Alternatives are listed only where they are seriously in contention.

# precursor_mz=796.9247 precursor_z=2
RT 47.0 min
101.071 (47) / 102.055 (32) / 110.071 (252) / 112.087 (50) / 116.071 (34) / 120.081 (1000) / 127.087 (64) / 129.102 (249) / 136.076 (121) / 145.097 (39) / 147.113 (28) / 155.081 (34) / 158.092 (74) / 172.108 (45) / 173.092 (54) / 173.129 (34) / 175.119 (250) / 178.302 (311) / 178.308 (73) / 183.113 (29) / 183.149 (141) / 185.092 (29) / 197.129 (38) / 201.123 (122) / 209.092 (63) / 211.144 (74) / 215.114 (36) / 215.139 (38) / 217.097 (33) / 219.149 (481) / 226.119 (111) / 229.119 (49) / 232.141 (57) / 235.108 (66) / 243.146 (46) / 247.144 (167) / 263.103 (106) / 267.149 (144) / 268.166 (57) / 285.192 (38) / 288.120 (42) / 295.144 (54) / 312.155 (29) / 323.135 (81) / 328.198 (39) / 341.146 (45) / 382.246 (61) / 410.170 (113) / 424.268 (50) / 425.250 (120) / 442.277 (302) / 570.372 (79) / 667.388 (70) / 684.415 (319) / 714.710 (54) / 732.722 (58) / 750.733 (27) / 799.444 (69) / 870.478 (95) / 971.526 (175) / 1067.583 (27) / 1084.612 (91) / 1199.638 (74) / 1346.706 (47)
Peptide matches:
1) VFFDITADNKPLGR (prob. 0.99)
Formula: C73H113N19O21
Precursor mass error: -0.6 ppm
Bonds covered: 11 of 13
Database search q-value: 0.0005
Observed mass: 1591.835 Da
Matched peaks: 120.081: F immonium; 219.149: a2; 684.415: y6; 442.277: y4; 175.119: y1; 971.526: y9; 247.144: b2; 267.149: int FF-28; 183.149: int PL-28; 201.123: int DI-28; 425.250: y4-17; 410.170: int FFD; 263.103: int FD; 870.478: y8; 1084.612: y10; 570.372: y5; 211.144: int PL; 1199.638: y11; 158.092: y1-17; 667.388: y6-17; 799.444: y7; 235.108: int FD-28; 268.166: int PLG; 232.141: y2; 173.092: int TA; 295.144: int FF; 112.087: R-17 immonium; 424.268: y4-18; 229.119: int DI; 1346.706: y12; 243.146: int NK; 288.120: int TAD; 328.198: y3-17; 145.097: int TA-28; 215.139: int IT; 197.129: int IT-18; 215.114: y2-17; 155.081: int TA-18; 1067.583: y10-17

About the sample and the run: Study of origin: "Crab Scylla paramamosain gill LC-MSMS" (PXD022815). organism=Scylla paramamosain. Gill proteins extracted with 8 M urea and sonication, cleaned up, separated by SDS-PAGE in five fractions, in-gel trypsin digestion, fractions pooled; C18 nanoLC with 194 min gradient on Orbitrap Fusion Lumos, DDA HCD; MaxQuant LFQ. Protease: trypsin. Instrument used: Orbitrap Fusion Lumos. Fragmentation used: HCD.